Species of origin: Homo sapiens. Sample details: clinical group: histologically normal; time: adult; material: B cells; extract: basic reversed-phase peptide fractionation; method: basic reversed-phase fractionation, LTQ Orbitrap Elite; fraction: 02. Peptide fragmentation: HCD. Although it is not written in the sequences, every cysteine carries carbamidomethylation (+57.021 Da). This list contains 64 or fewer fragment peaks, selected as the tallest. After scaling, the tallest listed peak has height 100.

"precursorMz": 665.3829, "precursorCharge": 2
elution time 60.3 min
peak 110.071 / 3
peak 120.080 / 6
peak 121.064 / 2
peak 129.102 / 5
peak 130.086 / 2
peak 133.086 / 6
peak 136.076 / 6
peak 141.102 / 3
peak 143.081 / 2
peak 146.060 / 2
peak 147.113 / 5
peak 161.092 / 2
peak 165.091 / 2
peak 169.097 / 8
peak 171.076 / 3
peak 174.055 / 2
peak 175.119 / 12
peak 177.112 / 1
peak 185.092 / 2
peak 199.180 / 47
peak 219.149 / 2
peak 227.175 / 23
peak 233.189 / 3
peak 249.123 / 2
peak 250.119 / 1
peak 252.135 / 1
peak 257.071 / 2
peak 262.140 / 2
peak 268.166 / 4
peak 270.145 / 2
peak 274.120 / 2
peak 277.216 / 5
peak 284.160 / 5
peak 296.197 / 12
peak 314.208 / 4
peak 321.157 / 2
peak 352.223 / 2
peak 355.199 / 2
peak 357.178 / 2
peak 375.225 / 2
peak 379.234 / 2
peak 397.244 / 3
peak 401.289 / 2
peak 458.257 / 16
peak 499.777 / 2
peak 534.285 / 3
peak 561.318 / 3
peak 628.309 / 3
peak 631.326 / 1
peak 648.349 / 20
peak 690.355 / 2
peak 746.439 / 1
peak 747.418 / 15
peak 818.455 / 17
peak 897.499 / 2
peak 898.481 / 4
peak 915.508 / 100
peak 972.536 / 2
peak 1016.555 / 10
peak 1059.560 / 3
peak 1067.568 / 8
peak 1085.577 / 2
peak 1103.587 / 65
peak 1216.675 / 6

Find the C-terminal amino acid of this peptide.
R (arginine).

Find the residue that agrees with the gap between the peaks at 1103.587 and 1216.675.
They sit 113.088 apart, and that matches leucine or isoleucine (L/I) (residue mass 113.084).

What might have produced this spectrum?
- ILSTPAVSCIIR [99%]

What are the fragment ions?
141.102: PA-CO internal
169.097: PA internal
175.119: y1
199.180: a2
227.175: b2
252.135: TPA-H2O internal
268.166: PAV internal
270.145: TPA internal
274.120: CI internal
296.197: b3-H2O
314.208: b3
355.199: PAVS internal
357.178: STPA internal
397.244: b4-H2O
401.289: y3
458.257: y8(2+)
499.777: y9-H2O(2+)
561.318: y4
628.309: PAVSCI internal
631.326: y5-NH3
648.349: y5
747.418: y6
818.455: y7
897.499: y8-H2O
898.481: y8-NH3
915.508: y8
1016.555: y9
1085.577: y10-H2O
1103.587: y10
1216.675: y11